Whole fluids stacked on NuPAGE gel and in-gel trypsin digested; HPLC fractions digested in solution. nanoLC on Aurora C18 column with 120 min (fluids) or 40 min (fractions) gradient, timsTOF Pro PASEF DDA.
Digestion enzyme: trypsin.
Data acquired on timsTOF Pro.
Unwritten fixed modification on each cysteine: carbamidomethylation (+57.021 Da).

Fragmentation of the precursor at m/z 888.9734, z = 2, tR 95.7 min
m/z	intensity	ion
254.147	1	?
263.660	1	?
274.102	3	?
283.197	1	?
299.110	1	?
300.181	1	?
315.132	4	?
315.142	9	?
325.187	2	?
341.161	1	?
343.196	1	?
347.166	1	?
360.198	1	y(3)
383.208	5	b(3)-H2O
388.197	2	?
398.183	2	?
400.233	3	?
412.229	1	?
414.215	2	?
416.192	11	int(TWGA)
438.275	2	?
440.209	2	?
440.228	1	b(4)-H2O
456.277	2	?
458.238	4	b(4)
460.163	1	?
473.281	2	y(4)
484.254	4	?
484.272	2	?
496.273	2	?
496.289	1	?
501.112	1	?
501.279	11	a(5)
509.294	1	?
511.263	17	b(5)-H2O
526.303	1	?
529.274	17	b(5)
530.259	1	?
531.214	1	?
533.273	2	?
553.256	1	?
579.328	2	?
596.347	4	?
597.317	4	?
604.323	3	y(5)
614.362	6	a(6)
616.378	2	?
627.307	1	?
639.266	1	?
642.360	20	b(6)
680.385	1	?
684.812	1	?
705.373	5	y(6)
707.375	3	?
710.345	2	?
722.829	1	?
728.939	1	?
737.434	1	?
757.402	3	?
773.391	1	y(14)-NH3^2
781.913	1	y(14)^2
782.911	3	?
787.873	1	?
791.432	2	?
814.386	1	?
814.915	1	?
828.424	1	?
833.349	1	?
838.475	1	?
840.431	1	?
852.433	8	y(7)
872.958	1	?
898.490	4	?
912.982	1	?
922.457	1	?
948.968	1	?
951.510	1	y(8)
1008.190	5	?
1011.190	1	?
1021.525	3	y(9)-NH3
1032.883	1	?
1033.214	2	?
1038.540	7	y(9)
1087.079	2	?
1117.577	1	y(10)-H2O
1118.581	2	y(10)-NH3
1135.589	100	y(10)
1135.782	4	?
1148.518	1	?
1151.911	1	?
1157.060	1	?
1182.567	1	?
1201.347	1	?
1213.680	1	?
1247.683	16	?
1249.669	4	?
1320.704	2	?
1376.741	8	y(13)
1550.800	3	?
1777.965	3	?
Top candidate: ITWGALPSVFTMIGQR (prob. 99%)
Mods: none | Theoretical neutral mass: 1775.9393 Da